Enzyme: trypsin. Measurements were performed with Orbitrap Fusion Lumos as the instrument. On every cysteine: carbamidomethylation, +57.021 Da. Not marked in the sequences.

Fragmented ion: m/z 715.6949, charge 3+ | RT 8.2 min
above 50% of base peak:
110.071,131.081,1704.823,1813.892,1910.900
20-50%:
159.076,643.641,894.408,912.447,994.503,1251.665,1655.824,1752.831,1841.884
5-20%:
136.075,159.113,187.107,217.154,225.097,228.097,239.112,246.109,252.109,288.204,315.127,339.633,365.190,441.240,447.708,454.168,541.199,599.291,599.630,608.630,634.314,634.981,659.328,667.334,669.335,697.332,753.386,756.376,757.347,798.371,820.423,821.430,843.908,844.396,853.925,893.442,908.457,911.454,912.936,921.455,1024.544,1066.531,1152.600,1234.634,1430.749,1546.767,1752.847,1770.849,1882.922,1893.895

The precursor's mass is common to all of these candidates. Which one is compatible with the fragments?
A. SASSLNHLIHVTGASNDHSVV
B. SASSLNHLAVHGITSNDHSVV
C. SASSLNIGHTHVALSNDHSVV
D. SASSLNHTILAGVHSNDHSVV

D fits best. Ion matches (b and y): 9 for A, 9 for B, 8 for C and 17 for D.

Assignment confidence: 99%
Peaks accounted for:
110.07 → immonium H
131.08 → a2
159.08 → b2
159.11 → int. SV-CO
187.11 → int. SV
217.15 → y2
225.10 → int. HS
228.10 → b3-H2O
239.11 → int. HT
246.11 → b3
252.11 → int. NH
315.13 → b4-H2O
365.19 → int. LNH
441.24 → y4
447.71 → y8++
454.17 → int. HSND
669.34 → a7
697.33 → b7
757.35 → y7
798.37 → b8
843.91 → b17-H2O++
844.40 → b17-NH3++
893.44 → b9-H2O
894.41 → y8
911.45 → b9
912.45 → b18-H2O++
912.94 → b18-NH3++
921.46 → b18++
1024.54 → b10
1152.60 → b12
1234.63 → y12
1251.67 → b13
1430.75 → y14-H2O
1704.82 → b17
1813.89 → a18
1841.88 → b18
1882.92 → y18-NH3
1910.90 → b19-H2O